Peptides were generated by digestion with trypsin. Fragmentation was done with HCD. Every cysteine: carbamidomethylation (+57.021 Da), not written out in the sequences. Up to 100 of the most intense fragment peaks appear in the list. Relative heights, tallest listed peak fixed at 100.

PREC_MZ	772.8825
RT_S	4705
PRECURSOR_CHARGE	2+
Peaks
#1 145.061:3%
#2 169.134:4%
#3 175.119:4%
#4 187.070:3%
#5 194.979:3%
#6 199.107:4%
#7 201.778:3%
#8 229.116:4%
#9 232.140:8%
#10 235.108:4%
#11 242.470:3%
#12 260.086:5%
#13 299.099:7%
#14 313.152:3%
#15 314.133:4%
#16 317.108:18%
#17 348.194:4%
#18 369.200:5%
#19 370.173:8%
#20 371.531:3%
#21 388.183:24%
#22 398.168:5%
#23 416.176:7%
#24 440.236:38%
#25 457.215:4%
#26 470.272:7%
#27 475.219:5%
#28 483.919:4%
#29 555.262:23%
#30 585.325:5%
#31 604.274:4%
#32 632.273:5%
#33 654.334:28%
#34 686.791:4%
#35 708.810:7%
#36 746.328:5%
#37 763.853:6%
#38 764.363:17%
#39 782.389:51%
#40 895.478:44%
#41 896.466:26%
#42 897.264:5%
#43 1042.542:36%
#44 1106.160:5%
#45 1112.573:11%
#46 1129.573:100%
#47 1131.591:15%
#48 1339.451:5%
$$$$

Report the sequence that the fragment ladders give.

The precursor has m/z 772.8825 and charge 2+, which gives a neutral mass of 1543.750 Da.

y ions: C-terminus first, starting mass water plus a proton (19.018):
y1 175.119: +156.101 = R
y2 232.140: +57.021 = G
y3 369.200: +137.060 = H
y4 440.236: +71.036 = A
y5 555.262: +115.026 = D
y6 654.334: +99.072 = V
y7 782.389: +128.055 = Q
y8 895.478: +113.089 = L/I
y9 1042.542: +147.064 = F
y10 1129.573: +87.031 = S
Remainder from the last y ion to MH+: 415.18 = an open gap

b series, N-terminal end first, starting from the mass of a proton (1.007):
b2 145.061: +144.054 = possibly G + S
b3 260.086: +115.025 = D
b4 317.108: +57.022 = G
b5 416.176: +99.068 = V

Putting the steps together: [gap 144.054]DGVSFLQVDAHGR. This is not a full sequence. Each L may be isoleucine.

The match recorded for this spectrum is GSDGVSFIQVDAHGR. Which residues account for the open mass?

144.054 = GS (calculated 144.053)
Its calculated mass is 1543.738 Da, and the precursor gives 1543.750.

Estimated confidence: 90%
Peak labels: 145.061 b2, 175.119 y1, 187.070 int(DA), 232.140 y2, 235.108 int(SF), 260.086 b3, 299.099 b4-18, 317.108 b4, 348.194 int(SFI), 369.200 y3, 388.183 a5, 398.168 b5-18, 416.176 b5, 440.236 y4, 555.262 y5, 654.334 y6, 764.363 precursor-17^2, 782.389 y7, 895.478 y8, 1042.542 y9, 1129.573 y10